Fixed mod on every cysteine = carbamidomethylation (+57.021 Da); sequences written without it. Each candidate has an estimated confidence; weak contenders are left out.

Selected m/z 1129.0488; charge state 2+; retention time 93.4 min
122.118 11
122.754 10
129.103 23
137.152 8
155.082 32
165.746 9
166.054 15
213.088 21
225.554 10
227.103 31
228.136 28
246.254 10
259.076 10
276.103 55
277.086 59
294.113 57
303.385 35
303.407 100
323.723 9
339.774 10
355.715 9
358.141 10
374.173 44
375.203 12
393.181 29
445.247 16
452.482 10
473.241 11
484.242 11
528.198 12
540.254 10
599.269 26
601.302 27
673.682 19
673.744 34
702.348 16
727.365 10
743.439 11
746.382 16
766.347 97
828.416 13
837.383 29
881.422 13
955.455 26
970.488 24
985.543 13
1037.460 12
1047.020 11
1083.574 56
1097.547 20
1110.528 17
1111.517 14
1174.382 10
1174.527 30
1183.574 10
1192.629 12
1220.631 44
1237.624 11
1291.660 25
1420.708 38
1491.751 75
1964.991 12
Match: GPIDTDKTAAIHAEAPEFVQM[Oxidation]
Certainty: very high
Lower-ranked matches: none found
Mods: oxidation on M21
Molecular formula: C98H153N25O34S
Precursor error: +4.3 ppm
Share of listed intensity explained: 65%
Protein: ATP synthase subunit beta, mitochondrial (ATPsynbeta, Q05825)
Position in protein: 133-153
Species: Drosophila melanogaster
Stretches of unproven order: G1-P2, I3-T5, P16-E17
Assigned peaks:
155.08 → b2
166.05 → y1
227.10 → int. PE
228.14 → int. VQ
276.10 → y2-H2O
277.09 → y2-NH3
294.11 → y2
374.17 → int. PEF
375.20 → int. FVQ
393.18 → y3
473.24 → int. PEFV
484.24 → b5
540.25 → y4
599.27 → b6
601.30 → int. PEFVQ
702.35 → b14-NH3²⁺
727.37 → b7
746.38 → b15²⁺
766.35 → y6
828.42 → b8
837.38 → y7
970.49 → b10
1037.46 → y9
1083.57 → b11
1110.53 → y10-CH4SO
1174.53 → y10
1192.63 → a12
1220.63 → b12
1291.66 → b13
1420.71 → b14
1491.75 → b15

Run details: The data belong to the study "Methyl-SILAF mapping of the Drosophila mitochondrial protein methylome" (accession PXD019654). Sample origin: Drosophila melanogaster. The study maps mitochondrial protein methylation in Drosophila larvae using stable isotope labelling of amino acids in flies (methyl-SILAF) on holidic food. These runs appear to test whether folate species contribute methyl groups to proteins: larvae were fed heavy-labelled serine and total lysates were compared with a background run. Protein cleavage by trypsin. MS/MS fragmentation: HCD.